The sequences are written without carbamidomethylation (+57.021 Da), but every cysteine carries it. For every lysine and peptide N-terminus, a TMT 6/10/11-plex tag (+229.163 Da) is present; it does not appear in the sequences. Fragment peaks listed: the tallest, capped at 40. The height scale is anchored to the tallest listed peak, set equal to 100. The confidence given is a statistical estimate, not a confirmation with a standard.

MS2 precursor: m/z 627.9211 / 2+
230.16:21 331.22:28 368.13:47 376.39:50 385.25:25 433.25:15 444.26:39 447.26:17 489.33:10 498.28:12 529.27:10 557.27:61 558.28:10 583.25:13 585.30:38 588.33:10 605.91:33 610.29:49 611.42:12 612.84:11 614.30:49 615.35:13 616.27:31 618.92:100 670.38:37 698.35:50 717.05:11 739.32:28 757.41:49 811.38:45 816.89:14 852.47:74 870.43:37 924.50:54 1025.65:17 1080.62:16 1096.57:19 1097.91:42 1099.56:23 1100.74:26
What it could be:
1. TLLISIPLR (0.99)
Modifications: only the fixed ones; Monoisotopic mass: 1253.8274 Da; Error: +0.2 ppm; Intensity explained: 61%; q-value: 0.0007; Protein match: Biotin--protein ligase (HLCS, P50747); Position in protein: 523-531; Taxon: Homo sapiens; Measured neutral mass: 1253.828 Da; Peptide ends: one end was not made by the enzyme; Stretches of unproven order: P7-L8
Labelled peaks: {"331.22": "b1", "368.13": "y3-NH3", "385.25": "y3", "444.26": "b2", "498.28": "y4", "529.27": "a3", "557.27": "b3", "558.28": "b3 isotope", "585.30": "y5", "618.92": "p-H2O^2+", "670.38": "b4", "698.35": "y6", "739.32": "b5-H2O", "757.41": "b5", "811.38": "y7", "852.47": "b6-H2O", "870.43": "b6", "924.50": "y8", "1080.62": "b8"}

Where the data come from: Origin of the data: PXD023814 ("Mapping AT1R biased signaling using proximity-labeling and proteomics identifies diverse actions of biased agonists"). The sample material stems from Homo sapiens. Recorded for this sample: material: cells (streptavidin-enriched proximity-labeled proteins); genotype: doxycycline-inducible AT1R-APEX overexpression; extract: biotin-streptavidin enrichment; method: TMT multiplexed labeling, Orbitrap. The digesting enzyme was trypsin. Dissociation method: CID. Fragments were measured at unit resolution, so match them within 0.5 m/z.